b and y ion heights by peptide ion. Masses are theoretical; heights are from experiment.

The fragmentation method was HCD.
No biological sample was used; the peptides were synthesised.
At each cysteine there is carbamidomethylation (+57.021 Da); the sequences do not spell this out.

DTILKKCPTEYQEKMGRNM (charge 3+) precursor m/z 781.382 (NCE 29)
150.058: 125 = y1; 217.082: 189 = b2; 330.166: 466 = b3; 443.250: 207 = b4; 477.224: 267 = y4;
497.234: 102 = y8^2; 578.766: 299 = y9^2; 608.264: 482 = y5; 736.359: 404 = y6; 739.371: 193 = b12^2;
742.337: 374 = y12^2; 822.352: 743 = y13^2; 859.471: 176 = b7; 865.402: 381 = y7; 867.940: 192 = b14^2;
886.400: 999 = y14^2; 950.447: 852 = y15^2; 993.460: 198 = y8; 1006.989: 351 = y16^2; 1156.524: 162 = y9

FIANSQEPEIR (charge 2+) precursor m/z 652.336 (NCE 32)
175.119: 122 = y1; 261.160: 429 = b2; 288.203: 208 = y2; 332.197: 74 = b3; 386.203: 9 = y6^2;
417.246: 17 = y3; 429.719: 11 = y7^2; 446.240: 14 = b4; 486.741: 7 = y8^2; 514.298: 570 = y4;
522.259: 5 = y9^2; 533.272: 18 = b5; 578.801: 6 = y10^2; 643.341: 225 = y5; 661.330: 4 = b6;
771.400: 191 = y6; 790.373: 6 = b7; 858.432: 327 = y7; 972.474: 373 = y8; 1043.512: 999 = y9;
1156.596: 24 = y10

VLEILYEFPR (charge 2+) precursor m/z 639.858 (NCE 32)
175.119: 199 = y1; 213.160: 712 = b2; 272.172: 160 = y2; 342.202: 563 = b3; 356.177: 34 = y5^2;
412.719: 23 = y6^2; 419.240: 280 = y3; 455.286: 181 = b4; 548.283: 344 = y4; 711.346: 999 = y5;
824.430: 920 = y6; 937.514: 494 = y7; 1066.557: 736 = y8; 1179.641: 86 = y9

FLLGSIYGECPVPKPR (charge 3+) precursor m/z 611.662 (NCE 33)
175.119: 745 = y1; 249.163: 275 = y4^2; 261.160: 999 = b2; 272.172: 361 = y2; 427.239: 273 = y7^2;
497.319: 823 = y4; 520.271: 239 = y9^2; 601.803: 677 = y10^2; 658.345: 376 = y11^2; 693.441: 575 = y6;
730.372: 576 = y13^2; 786.914: 390 = y14^2; 853.471: 329 = y7; 1039.535: 572 = y9; 1202.599: 287 = y10

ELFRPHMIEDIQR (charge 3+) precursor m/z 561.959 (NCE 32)
175.119: 220 = y1; 208.634: 4 = y3^2; 243.134: 121 = b2; 273.655: 2 = b4^2; 303.178: 84 = y2;
322.182: 5 = b5^2; 387.211: 32 = y6^2; 390.202: 6 = b3; 390.711: 553 = b6^2; 416.262: 526 = y3;
452.731: 29 = y7^2; 456.231: 265 = b7^2; 512.773: 73 = b8^2; 521.261: 66 = y8^2; 531.289: 411 = y4;
546.303: 94 = b4; 569.787: 118 = y9^2; 577.295: 47 = b9^2; 634.808: 113 = b10^2; 647.838: 126 = y10^2;
660.331: 999 = y5; 691.350: 15 = b11^2; 721.372: 872 = y11^2; 773.415: 710 = y6; 777.914: 152 = y12^2;
780.415: 441 = b6; 904.456: 253 = y7; 911.456: 87 = b7; 1024.540: 6 = b8; 1041.515: 16 = y8;
1138.567: 41 = y9; 1268.609: 11 = b10; 1381.693: 3 = b11

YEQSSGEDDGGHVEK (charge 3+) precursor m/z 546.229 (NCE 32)
147.113: 627 = y1; 276.155: 347 = y2; 293.113: 999 = b2; 313.666: 472 = y6^2; 371.180: 236 = y7^2;
375.224: 457 = y3; 421.172: 394 = b3; 428.693: 456 = y8^2; 521.725: 733 = y10^2; 565.241: 496 = y11^2;
608.757: 846 = y12^2; 626.326: 703 = y6; 741.353: 754 = y7; 856.380: 997 = y8; 1042.444: 356 = y10;
1129.476: 536 = y11; 1216.508: 459 = y12

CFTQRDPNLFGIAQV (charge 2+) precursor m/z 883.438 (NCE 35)
118.086: 97 = y1; 246.145: 326 = y2; 308.106: 261 = b2; 317.182: 153 = y3; 409.154: 185 = b3;
453.200: 40 = b7^2; 510.222: 696 = b8^2; 537.213: 59 = b4; 566.764: 362 = b9^2; 668.809: 121 = b11^2;
693.314: 220 = b5; 808.341: 999 = b6; 905.393: 46 = b7; 1019.436: 636 = b8; 1132.520: 435 = b9;
1229.664: 51 = y11; 1279.589: 309 = b10; 1336.610: 998 = b11; 1449.694: 167 = b12; 1458.770: 53 = y13;
1520.731: 100 = b13

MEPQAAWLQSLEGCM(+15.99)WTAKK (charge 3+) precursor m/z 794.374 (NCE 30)
147.113: 214 = y1; 261.090: 687 = b2; 275.208: 156 = y2; 346.245: 121 = y3; 447.293: 199 = y4;
499.233: 229 = y8^2; 557.239: 70 = b5; 563.755: 166 = y9^2; 620.297: 130 = y10^2; 663.813: 239 = y11^2;
727.842: 152 = y12^2; 780.407: 169 = y6; 784.384: 363 = y13^2; 877.424: 484 = y14^2; 912.942: 508 = y15^2;
940.438: 187 = y7; 948.461: 999 = y16^2; 997.459: 605 = y8; 1012.490: 226 = y17^2; 1061.016: 987 = y18^2;
1125.538: 99 = y19^2; 1126.502: 498 = y9; 1239.586: 192 = y10; 1326.618: 430 = y11; 1454.677: 254 = y12;
1567.761: 119 = y13

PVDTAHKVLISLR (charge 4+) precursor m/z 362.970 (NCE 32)
175.119: 414 = y1; 188.121: 25 = y3^2; 197.128: 142 = b2; 288.203: 199 = y2; 312.155: 62 = b3;
321.187: 22 = b9^3; 375.235: 999 = y3; 413.203: 47 = b4; 424.735: 94 = b8^2; 481.277: 57 = b9^2;
483.316: 41 = y8^2; 484.240: 25 = b5; 488.319: 161 = y4; 601.403: 31 = y5; 621.299: 27 = b6;
626.872: 38 = y11^2; 700.472: 33 = y6; 828.567: 24 = y7

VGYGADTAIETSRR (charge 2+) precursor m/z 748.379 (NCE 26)
175.119: 135 = y1; 320.160: 17 = b3; 331.220: 11 = y2; 377.182: 22 = b4; 416.735: 21 = y7^2;
418.252: 10 = y3; 448.219: 18 = b5; 467.259: 999 = y8^2; 519.300: 118 = y4; 524.773: 37 = y9^2;
560.291: 20 = y10^2; 563.246: 87 = b6; 588.802: 73 = y11^2; 648.342: 42 = y5; 664.294: 20 = b7;
670.334: 149 = y12^2; 698.844: 110 = y13^2; 735.331: 22 = b8; 761.426: 31 = y6; 832.464: 15 = y7;
848.415: 26 = b9; 933.511: 95 = y8; 977.457: 38 = b10; 1048.538: 29 = y9; 1176.597: 17 = y11;
1321.638: 73 = b13; 1339.660: 41 = y12

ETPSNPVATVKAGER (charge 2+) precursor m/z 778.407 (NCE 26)
175.119: 27 = y1; 231.098: 12 = b2; 361.183: 27 = y3; 432.220: 28 = y4; 514.298: 77 = y10^2;
529.225: 32 = b5; 560.315: 41 = y5; 571.320: 66 = y11^2; 663.362: 999 = y13^2; 713.886: 55 = y14^2;
725.346: 9 = b7; 760.431: 97 = y7; 796.384: 14 = b8; 831.468: 85 = y8; 930.537: 26 = y9;
1027.589: 325 = y10; 1141.632: 38 = y11; 1325.717: 58 = y13

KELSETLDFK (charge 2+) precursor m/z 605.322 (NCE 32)
147.113: 319 = y1; 258.145: 99 = b2; 294.181: 999 = y2; 371.229: 133 = b3; 409.208: 170 = y3;
458.261: 33 = b4; 458.735: 6 = b8^2; 522.292: 72 = y4; 541.274: 4 = y9^2; 587.304: 78 = b5;
623.340: 133 = y5; 688.351: 53 = b6; 752.383: 71 = y6; 801.435: 45 = b7; 839.415: 274 = y7;
916.462: 360 = b8; 952.499: 445 = y8; 1063.531: 96 = b9; 1081.541: 295 = y9

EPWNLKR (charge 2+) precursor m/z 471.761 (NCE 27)
175.119: 815 = y1; 227.103: 66 = b2; 265.674: 92 = y4^2; 303.214: 737 = y2; 358.714: 679 = y5^2;
407.240: 973 = y6^2; 413.182: 6 = b3; 416.298: 686 = y3; 530.341: 999 = y4; 716.420: 770 = y5;
768.404: 70 = b6; 813.473: 29 = y6